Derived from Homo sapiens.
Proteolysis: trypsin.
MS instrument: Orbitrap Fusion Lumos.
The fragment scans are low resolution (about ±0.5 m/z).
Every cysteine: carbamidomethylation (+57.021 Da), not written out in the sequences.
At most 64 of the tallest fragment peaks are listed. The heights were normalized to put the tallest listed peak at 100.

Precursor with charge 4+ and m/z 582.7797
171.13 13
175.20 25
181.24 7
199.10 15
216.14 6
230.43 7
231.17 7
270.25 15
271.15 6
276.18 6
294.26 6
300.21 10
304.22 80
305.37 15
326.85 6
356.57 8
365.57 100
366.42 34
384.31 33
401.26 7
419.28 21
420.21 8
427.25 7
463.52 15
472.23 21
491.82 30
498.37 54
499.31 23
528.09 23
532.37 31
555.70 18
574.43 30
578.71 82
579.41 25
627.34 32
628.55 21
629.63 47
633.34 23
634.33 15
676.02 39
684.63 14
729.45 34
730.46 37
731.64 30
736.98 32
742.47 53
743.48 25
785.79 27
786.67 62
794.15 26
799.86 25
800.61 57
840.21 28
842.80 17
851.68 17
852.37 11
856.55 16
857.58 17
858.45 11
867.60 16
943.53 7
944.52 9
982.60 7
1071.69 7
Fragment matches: 175.20: y1, 270.25: b2, 304.22: y2, 384.31: b3, 401.26: y3-H2O, 419.28: y3, 472.23: b8^2, 491.82: y12^3 or y8^2, 498.37: b4, 499.31: b4 13C, 532.37: y4, 578.71: p-H2O^4, 627.34: b5, 629.63: y10^2, 633.34: y5, 676.02: b17^3, 684.63: y11-H2O^2, 730.46: y6, 736.98: y12^2, 742.47: b6, 743.48: b6 13C, 794.15: y13^2, 799.86: b13^2, 851.68: y14^2, 856.55: b7, 867.60: y7, 943.53: b8, 982.60: y8, 1071.69: b9
What it could be: {"RINNEDNSQFKDHPTLN[Deamidated]ER": "99%"}
PTMs: deamidation on N17
Monoisotopic mass: 2327.0890 Da
Explained intensity: 54%
Cleavages seen: 16 of 18
Protein: Serine/threonine-protein kinase tousled-like 1 (TLK1, Q9UKI8)
Measured neutral mass: 2327.090 Da
Order taken from the database: R1-I2, F10-K11